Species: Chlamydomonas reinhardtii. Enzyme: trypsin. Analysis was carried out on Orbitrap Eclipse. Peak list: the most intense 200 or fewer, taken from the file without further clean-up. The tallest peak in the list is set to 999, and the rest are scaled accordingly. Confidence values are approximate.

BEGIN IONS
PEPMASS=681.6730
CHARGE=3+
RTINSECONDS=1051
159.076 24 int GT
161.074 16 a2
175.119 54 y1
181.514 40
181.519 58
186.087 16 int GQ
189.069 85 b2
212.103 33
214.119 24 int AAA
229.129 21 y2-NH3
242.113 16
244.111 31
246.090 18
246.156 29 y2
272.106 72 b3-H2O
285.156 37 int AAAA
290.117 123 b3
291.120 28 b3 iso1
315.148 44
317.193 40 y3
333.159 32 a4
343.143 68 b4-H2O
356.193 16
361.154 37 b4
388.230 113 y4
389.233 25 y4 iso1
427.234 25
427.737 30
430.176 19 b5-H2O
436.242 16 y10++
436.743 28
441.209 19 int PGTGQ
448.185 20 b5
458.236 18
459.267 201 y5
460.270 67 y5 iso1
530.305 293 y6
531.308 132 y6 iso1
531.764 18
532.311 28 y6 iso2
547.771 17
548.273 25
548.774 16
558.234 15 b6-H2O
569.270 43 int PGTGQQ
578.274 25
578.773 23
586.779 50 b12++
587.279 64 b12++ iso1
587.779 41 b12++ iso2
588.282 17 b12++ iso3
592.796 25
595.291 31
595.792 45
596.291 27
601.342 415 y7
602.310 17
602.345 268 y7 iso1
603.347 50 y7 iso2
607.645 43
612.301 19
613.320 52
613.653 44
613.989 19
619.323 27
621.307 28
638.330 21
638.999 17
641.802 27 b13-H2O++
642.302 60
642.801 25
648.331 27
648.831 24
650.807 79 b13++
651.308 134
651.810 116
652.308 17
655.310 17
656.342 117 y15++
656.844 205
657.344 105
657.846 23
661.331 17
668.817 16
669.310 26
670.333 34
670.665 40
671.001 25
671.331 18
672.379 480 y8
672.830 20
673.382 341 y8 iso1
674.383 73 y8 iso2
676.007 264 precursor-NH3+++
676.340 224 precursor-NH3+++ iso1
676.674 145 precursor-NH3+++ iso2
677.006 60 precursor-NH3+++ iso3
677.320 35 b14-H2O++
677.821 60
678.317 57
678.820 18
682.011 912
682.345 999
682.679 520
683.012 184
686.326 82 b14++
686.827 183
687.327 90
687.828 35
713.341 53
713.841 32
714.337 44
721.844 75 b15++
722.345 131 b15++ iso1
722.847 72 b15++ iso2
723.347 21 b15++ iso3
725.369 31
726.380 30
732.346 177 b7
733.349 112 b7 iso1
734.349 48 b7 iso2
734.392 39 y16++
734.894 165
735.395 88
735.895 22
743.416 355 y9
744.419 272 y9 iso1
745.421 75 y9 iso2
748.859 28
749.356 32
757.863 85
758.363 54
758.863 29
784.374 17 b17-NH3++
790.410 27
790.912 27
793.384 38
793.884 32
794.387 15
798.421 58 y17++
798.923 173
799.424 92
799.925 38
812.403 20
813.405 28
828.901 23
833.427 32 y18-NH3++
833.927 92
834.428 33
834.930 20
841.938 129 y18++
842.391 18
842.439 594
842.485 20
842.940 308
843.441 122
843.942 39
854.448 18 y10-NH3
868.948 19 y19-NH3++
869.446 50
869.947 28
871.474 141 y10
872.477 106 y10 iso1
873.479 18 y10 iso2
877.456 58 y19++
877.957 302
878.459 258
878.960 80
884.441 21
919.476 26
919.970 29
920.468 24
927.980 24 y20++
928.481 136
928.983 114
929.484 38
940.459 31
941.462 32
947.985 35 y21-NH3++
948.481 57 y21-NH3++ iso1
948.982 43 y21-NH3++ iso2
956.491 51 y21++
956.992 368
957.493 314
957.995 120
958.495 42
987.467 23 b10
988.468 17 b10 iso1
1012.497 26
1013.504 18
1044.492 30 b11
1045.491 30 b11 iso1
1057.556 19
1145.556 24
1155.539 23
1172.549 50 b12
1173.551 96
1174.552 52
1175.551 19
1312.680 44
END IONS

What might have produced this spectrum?
MGTASQRPGTGQQAAAAAAAAR
Confidence: secure, 99%

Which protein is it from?
Intraflagellar transport protein 74 (IFT74, Q6RCE1), residues 81 to 102.